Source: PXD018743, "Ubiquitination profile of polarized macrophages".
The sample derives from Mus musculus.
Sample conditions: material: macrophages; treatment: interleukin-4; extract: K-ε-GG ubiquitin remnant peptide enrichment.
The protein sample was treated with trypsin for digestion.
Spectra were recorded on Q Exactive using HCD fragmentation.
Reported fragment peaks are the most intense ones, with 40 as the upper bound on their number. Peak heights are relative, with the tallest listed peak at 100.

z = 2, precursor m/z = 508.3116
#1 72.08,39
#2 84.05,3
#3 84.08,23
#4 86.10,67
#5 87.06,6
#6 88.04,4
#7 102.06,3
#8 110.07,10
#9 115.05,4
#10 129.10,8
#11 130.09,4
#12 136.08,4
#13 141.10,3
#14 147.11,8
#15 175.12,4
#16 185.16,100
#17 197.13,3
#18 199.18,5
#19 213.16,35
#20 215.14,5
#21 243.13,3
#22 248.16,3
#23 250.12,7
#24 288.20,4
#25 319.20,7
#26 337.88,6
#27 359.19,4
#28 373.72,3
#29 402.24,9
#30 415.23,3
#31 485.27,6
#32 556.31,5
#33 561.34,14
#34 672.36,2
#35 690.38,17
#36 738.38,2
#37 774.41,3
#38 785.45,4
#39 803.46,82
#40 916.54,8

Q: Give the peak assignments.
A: [(147.11, "y1"), (248.16, "y2"), (319.20, "y3"), (561.34, "y4"), (690.38, "y5"), (803.46, "y6"), (402.24, "y6²⁺"), (916.54, "y7"), (213.16, "b2"), (129.10, "y1-H2O"), (130.09, "y1-NH3"), (672.36, "y5-H2O"), (785.45, "y6-H2O"), (185.16, "a2"), (215.14, "int(LE-CO)"), (243.13, "int(LE)"), (415.23, "int(K[+114.0429]AT)"), (485.27, "int(LEK[+114.0429])"), (556.31, "int(LEK[+114.0429]A)"), (72.08, "immonium V"), (84.05, "immonium E-H2O"), (84.08, "immonium K-NH3"), (86.10, "immonium L/I"), (102.06, "immonium E")]

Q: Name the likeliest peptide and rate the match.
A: VILEK[+114.0429]ATK
Reliability: 0.99

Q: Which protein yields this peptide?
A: Pre-mRNA-splicing factor SYF1 (Xab2, Q9DCD2), residues 416 to 423.

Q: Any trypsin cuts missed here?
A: None.

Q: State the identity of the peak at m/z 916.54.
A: The identity of the m/z 916.54 peak is y7: the last 7 residues (ILEKATK), charge 1+.